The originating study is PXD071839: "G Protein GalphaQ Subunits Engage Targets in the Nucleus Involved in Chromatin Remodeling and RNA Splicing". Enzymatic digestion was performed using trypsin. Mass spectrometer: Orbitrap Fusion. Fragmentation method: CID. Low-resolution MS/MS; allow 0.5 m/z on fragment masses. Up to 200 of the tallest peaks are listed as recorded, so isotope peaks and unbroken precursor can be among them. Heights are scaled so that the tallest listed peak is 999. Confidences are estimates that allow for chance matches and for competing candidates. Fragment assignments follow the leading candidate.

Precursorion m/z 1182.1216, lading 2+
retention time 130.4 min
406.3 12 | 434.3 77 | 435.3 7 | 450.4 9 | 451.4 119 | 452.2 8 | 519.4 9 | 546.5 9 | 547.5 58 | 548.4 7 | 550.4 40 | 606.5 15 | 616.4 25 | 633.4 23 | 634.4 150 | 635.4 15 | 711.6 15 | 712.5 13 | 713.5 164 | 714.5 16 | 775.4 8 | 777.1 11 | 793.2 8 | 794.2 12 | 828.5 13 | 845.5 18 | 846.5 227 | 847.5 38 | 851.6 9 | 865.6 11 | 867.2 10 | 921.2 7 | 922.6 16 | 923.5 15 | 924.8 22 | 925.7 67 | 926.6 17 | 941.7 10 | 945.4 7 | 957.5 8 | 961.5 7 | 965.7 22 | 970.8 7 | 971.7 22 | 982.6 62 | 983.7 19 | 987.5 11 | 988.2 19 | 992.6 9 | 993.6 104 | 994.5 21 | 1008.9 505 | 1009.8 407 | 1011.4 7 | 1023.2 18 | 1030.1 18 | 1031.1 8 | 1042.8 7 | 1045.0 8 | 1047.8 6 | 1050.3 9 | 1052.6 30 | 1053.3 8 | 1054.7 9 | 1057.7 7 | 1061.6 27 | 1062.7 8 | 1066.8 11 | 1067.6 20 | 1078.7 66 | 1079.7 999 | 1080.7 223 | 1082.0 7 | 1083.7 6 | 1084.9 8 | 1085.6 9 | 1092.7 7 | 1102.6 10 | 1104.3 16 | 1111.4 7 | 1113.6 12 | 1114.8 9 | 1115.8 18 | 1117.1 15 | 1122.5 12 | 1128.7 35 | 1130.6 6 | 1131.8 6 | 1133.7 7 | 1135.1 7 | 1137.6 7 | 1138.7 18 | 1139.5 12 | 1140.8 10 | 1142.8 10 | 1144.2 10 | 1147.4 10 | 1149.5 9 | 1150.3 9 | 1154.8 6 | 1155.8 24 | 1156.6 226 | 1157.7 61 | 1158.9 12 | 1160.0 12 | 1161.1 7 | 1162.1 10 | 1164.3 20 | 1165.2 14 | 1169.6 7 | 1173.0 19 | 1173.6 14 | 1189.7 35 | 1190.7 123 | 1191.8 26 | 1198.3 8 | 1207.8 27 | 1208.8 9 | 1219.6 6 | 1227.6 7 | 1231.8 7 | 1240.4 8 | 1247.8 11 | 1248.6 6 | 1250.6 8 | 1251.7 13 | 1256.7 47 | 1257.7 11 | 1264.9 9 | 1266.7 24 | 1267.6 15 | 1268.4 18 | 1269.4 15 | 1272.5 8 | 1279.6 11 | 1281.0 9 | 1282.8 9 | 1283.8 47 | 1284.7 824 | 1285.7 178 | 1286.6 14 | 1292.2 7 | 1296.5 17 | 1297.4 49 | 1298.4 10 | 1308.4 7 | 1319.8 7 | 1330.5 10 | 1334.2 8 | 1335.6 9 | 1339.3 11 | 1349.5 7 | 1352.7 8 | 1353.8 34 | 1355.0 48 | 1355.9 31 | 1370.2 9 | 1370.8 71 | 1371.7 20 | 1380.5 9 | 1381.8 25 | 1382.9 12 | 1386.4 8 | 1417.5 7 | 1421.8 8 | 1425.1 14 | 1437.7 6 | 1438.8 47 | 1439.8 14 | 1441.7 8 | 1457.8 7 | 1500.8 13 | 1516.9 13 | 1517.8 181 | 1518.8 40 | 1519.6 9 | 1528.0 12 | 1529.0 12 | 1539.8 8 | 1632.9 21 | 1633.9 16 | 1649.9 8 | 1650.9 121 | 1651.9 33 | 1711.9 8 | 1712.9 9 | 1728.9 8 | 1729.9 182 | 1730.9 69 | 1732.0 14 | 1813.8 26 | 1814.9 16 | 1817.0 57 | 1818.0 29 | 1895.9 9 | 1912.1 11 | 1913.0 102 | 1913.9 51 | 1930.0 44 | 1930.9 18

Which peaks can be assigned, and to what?
434.3  b1
435.3  b1 13C
451.4  y1
452.2  y1 13C
547.5  b2
548.4  b2 13C
550.4  y2
616.4  b3-18
634.4  b3
635.4  b3 13C
713.5  y3 or b4-18
846.5  b5
847.5  b5 13C
925.7  y5
926.6  y5 13C
982.6  y6
983.7  y6 13C
993.6  b6
994.5  b6 13C
1061.6  y7-18
1079.7  y7
1080.7  y7 13C
1128.7  a7
1156.6  b7
1157.7  b7 13C
1189.7  y8-18
1190.7  y8-17
1191.8  y8-17 13C
1207.8  y8
1208.8  y8 13C
1256.7  a8
1266.7  b8-18
1284.7  b8
1285.7  b8 13C
1370.8  y9
1371.7  y9 13C
1381.8  b9
1382.9  b9 13C
1438.8  b10
1439.8  b10 13C
1517.8  y10
1650.9  b12
1651.9  b12 13C
1729.9  y12
1730.9  y12 13C
1813.8  b13
1814.9  b13 13C
1817.0  y13
1818.0  y13 13C
1913.0  b14
1913.9  b14 13C
1930.0  y14
1930.9  y14 13C

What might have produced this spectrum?
[TMTpro]-ELSPDFYQPGPDYVK[TMTpro]
Match confidence: confident

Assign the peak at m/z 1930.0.
The ion observed at m/z 1930.0 is y14. It represents the last 14 residues (LSPDFYQPGPDYVK), charge 1+.